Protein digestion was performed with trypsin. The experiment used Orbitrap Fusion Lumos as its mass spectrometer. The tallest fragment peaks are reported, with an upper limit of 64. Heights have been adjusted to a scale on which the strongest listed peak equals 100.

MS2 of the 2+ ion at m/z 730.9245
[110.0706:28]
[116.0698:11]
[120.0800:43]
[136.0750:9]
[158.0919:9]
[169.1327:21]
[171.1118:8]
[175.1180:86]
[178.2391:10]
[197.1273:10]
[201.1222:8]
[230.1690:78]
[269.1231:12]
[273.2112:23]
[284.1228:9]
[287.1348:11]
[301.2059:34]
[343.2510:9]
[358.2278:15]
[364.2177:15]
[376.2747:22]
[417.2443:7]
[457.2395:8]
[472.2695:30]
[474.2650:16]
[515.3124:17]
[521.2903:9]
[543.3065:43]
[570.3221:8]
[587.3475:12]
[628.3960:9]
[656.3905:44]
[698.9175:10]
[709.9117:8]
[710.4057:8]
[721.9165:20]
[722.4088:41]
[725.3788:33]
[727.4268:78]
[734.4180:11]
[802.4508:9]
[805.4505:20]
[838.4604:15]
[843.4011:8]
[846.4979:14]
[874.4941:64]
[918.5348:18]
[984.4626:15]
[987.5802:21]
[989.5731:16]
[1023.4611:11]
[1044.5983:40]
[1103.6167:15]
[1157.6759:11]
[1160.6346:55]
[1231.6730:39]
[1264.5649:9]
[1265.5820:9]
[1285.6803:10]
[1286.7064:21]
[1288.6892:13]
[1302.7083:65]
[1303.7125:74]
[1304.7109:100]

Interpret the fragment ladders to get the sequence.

The 2+ precursor at m/z 730.9245 corresponds to a neutral mass of 1459.834 Da.

y ions in order from the C-terminus, measured from water plus a proton (19.018):
y1 175.1180: +156.1002 = R
y3 417.2443: +242.1263 = a gap that could be E + L/I
y4 474.2650: +57.0207 = G
y5 587.3475: +113.0825 = L/I
y6 734.4180: +147.0705 = F
y7 805.4505: +71.0325 = A
y8 918.5348: +113.0843 = L/I
y9 989.5731: +71.0383 = A
y10 1103.6167: +114.0436 = N
y11 1160.6346: +57.0179 = G
MH+ - last y ion: 300.21 = A with the terminal +229.16

b series, N-terminal end first, starting from the mass of a proton (1.007):
b1 301.2059: +300.1986 = A with the terminal +229.16
b2 358.2278: +57.0219 = G
b3 472.2695: +114.0417 = N
b4 543.3065: +71.0370 = A
b5 656.3905: +113.0840 = L/I
b6 727.4268: +71.0363 = A
b7 874.4941: +147.0673 = F
b8 987.5802: +113.0861 = L/I
b9 1044.5983: +57.0181 = G
b10 1157.6759: +113.0776 = L/I
Remaining mass between the last b ion and MH+ - H2O: 285.16 = a gap that could be E + R, or V + W

Given the precursor mass, the b ion at 1157.6759 and the y ion at 175.1180 break bonds that are 129.06 apart: E

The spectrum matches [+229.1629]-AGNALAFLGLER, whose calculated mass is 1459.835 Da. These steps cannot tell L from I.

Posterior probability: 99%
Marked peaks: y1 +R at 175.1180, y3 +LE at 417.2443, y4 +G at 474.2650, y5 +L at 587.3475, y6 +F at 734.4180, y7 +A at 805.4505, y8 +L at 918.5348, y9 +A at 989.5731, y10 +N at 1103.6167, y11 +G at 1160.6346, b1 +[+229.1629]-A at 301.2059, b2 +G at 358.2278, b3 +N at 472.2695, b4 +A at 543.3065, b5 +L at 656.3905, b6 +A at 727.4268, b7 +F at 874.4941, b8 +L at 987.5802, b9 +G at 1044.5983, b10 +L at 1157.6759, y1-NH3 at 158.0919, y2-NH3 at 287.1348, y4-NH3 at 457.2395, y5-NH3 at 570.3221, b6-NH3 at 710.4057, a1 at 273.2112, a4 at 515.3124, a5 at 628.3960, a7 at 846.4979, precursor-H2O(2+) at 721.9165, precursor-NH3(2+) at 722.4088, internal LG at 171.1118, imm. F at 120.0800, intact tag at 230.1690